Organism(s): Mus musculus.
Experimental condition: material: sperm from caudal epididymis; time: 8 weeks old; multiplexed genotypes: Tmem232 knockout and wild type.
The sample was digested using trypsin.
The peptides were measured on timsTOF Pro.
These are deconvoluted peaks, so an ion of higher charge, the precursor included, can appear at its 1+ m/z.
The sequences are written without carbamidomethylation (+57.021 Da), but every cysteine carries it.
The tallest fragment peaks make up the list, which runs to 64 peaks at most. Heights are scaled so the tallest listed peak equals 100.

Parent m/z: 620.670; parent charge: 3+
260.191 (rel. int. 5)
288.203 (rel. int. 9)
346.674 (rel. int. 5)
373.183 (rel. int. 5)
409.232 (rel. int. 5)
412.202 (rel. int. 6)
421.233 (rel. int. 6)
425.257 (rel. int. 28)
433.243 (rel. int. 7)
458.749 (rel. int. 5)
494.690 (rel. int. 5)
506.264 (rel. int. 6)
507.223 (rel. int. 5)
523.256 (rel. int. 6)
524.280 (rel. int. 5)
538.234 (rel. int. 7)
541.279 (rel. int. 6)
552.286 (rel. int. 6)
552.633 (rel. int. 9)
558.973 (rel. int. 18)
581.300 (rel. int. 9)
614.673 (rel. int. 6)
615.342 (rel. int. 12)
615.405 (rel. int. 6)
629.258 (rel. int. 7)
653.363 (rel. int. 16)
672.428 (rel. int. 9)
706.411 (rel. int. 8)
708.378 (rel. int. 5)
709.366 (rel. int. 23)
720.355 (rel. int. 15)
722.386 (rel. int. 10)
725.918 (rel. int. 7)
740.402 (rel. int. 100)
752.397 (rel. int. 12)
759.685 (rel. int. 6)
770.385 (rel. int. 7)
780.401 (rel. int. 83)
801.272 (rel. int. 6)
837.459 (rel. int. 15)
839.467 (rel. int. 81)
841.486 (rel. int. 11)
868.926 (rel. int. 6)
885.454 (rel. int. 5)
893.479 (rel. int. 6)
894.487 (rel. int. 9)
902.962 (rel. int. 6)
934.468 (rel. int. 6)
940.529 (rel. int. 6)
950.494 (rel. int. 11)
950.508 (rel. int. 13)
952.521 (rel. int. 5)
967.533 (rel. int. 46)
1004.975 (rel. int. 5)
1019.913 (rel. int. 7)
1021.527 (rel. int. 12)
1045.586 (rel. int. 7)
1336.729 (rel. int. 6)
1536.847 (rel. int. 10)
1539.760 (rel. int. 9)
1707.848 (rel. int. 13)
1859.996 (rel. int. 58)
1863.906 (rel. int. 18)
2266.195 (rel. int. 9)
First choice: SVHSLGQALQVSIDHLR
Est. probability: 99%
Formula: C80H134N26O25 | Monoisotopic mass: 1859.0013 Da | Protein match: Prominin-2 (Prom2, Q3UUY6) | Protein positions: 251-267 | Taxon: Mus musculus | Measured neutral mass: 1858.988 Da
Marked peaks: 288.203 y2 +LR; 425.257 y3 +H; 653.363 y5 +ID; 740.402 y6 +S; 839.467 y7 +V; 967.533 y8 +Q; 1336.729 y12; 1536.847 y14 +SL; 837.459 y15²⁺ +H; 524.280 b5; 581.300 b6 +G; 709.366 b7 +Q; 780.401 b8 +A; 893.479 b9 +L; 1021.527 b10 +Q; 523.256 y4-NH3; 722.386 y6-H2O; 950.508 y8-NH3; 506.264 b5-H2O; 346.674 b7-NH3²⁺; 552.286 b11-NH3²⁺; 752.397 a8; 614.673 prec-H2O³⁺; 1859.996 prec